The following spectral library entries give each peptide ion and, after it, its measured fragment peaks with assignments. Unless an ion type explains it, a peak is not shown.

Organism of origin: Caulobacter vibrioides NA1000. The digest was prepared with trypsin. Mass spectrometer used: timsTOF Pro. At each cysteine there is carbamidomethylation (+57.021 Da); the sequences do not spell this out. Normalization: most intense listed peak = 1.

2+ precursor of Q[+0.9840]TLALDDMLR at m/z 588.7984
213.091:0.031 [b2-H2O] | 231.099:0.015 [b2] | 300.157:0.010 [internal ALD] | 326.172:0.281 [b3-H2O] | 344.181:0.062 [b3] | 381.694:0.017 [y6^2+] |
397.208:0.225 [b4-H2O] | 415.219:0.096 [b4] | 419.246:0.094 [y3] | 475.187:0.012 [internal LDDM] | 510.288:0.031 [b5-H2O] | 534.268:0.328 [y4] |
625.322:0.012 [b6-H2O] | 649.296:1.000 [y5] | 740.341:0.018 [b7-H2O] | 744.380:0.012 [y6-H2O] | 762.378:0.971 [y6] | 833.415:0.838 [y7] |
946.502:0.385 [y8] | 1029.537:0.030 [y9-H2O] | 1047.551:0.053 [y9] | 1176.587:0.042 [parent]
Match confidence: almost certain, 99%

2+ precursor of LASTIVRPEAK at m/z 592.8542
371.236:0.023 [b7^2+] | 444.247:0.123 [y4] | 468.279:0.033 [b5-H2O] | 527.306:0.023 [y10-H2O^2+] | 600.354:0.016 [y5] | 699.410:0.241 [y6] |
741.455:0.020 [b7] | 812.499:0.081 [y7] | 913.551:0.025 [y8] | 1000.579:0.283 [y9] | 1020.589:0.017 [b10-H2O] | 1071.619:0.147 [y10] |
1184.698:1.000 [parent]
Match confidence: almost certain, 99%

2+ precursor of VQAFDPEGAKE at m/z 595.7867
211.105:0.059 [b2-NH3] | 228.132:0.073 [b2] | 299.167:0.067 [b3] | 347.173:0.026 [internal QAF] | 404.210:0.091 [y4] | 446.247:0.026 [b4] |
446.710:0.017 [y8^2+] | 483.256:0.109 [internal PEGAK] | 515.247:0.018 [y5-H2O] | 533.255:0.109 [y5] | 544.238:0.026 [b5-NH3] | 561.267:0.056 [b5] |
587.280:0.070 [parent-NH3^2+] | 630.308:0.806 [y6] | 745.332:0.093 [y7] | 787.374:0.032 [b7] | 892.408:0.393 [y8] | 915.413:0.020 [b9] |
963.441:1.000 [y9] | 1073.486:0.291 [y10-H2O] | 1074.473:0.125 [y10-NH3] | 1091.503:0.038 [y10] | 1190.571:0.167 [parent]
Match confidence: almost certain, 99%